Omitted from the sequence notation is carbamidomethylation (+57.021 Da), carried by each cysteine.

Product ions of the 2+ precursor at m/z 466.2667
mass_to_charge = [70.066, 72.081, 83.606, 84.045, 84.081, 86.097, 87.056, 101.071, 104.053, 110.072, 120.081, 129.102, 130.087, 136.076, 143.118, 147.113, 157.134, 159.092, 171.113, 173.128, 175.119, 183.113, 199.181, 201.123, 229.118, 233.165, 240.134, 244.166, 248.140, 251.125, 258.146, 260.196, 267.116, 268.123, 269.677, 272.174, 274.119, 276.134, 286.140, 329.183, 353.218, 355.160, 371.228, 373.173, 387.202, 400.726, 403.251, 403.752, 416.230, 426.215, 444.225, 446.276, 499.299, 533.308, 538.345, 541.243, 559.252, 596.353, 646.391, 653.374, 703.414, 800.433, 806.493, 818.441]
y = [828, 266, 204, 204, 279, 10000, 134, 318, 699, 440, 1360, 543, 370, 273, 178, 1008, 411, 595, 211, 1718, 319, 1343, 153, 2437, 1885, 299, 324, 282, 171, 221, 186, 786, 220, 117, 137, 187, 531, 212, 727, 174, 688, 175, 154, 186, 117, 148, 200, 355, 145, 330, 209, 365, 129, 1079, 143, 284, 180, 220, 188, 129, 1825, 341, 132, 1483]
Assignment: LDGLSWIK
Certainty: high
Modified residues: none
Elemental formula: C44H70N10O12
Monoisotopic mass: 930.5175 Da
Precursor error: +1.5 ppm
Explained intensity: 64%
Cleavages seen: 7 of 7
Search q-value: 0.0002
Organism: Psylliodes chrysocephalus
Peaks accounted for: 86.097 is immonium L/I; 201.123 is a2; 229.118 is b2; 703.414 is y6; 818.441 is y7; 533.308 is y4; 147.113 is y1; 260.196 is y2; 286.140 is b3; 159.092 is immonium W; 129.102 is y1-H2O; 274.119 is internal SW; 130.087 is y1-NH3; 446.276 is y3; 800.433 is y7-H2O; 84.081 is immonium K-NH3; 171.113 is internal GL; 444.225 is internal GLSW; 646.391 is y5; 373.173 is internal DGLS; 258.146 is a3; 143.118 is internal GL-CO; 387.202 is internal LSW

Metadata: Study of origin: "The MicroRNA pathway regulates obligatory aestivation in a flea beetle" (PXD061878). Sampled organism(s): Psylliodes chrysocephalus. Sample details: material: whole body, adult females (pool of 4). The proteins were cleaved with trypsin. Data were collected with HCD fragmentation on Q Exactive.